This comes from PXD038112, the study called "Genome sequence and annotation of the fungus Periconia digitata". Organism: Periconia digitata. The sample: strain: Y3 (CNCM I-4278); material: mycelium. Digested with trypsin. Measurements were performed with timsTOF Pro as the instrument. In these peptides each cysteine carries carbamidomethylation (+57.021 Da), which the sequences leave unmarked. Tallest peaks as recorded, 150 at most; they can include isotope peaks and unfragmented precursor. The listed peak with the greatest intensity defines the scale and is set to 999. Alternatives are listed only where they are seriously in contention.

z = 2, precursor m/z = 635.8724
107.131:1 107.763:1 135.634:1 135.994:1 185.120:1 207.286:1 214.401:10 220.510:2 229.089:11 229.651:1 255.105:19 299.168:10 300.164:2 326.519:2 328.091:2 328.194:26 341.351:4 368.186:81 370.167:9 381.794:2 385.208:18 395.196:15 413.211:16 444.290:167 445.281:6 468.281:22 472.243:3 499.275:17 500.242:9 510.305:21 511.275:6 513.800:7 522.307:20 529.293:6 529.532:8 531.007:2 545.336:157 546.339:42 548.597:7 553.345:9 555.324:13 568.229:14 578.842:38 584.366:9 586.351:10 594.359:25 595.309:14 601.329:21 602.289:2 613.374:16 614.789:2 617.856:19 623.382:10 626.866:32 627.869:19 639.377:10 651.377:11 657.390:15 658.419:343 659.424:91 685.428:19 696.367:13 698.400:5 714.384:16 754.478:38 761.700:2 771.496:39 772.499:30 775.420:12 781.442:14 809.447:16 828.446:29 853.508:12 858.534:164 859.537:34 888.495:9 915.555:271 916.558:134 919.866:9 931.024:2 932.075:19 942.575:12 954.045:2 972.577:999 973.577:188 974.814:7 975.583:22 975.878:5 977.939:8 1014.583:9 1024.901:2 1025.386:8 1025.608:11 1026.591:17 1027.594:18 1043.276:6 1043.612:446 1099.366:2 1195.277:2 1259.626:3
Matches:
* GGIAGGSILTGVLR - 0.99
Modified residues: none
Elemental formula: C55H99N17O17
Theoretical neutral mass: 1269.7405 Da
Mass error: -8.1 ppm
Explained intensity: 81%
Species: Periconia digitata
Residues whose order the peaks leave open: G1-I3, G11-R14
Assignments:
972.577: y10
1043.612: y11
658.419: y6
915.555: y9
973.577: y10 13C
444.290: y4
858.534: y8
545.336: y5
916.558: y9 13C
659.424: y6 13C
546.339: y5 13C
771.496: y7
754.478: y7-17
859.537: y8 13C
626.866: precursor-18^2+
772.499: y7 13C
522.307: y11^2+
1027.594: y11-17 13C
1026.591: y11-17
413.211: b6
809.447: b10-18
395.196: b6-18
595.309: b8-18
1025.608: y11-18
299.168: b4
500.242: b7
513.800: y11-17^2+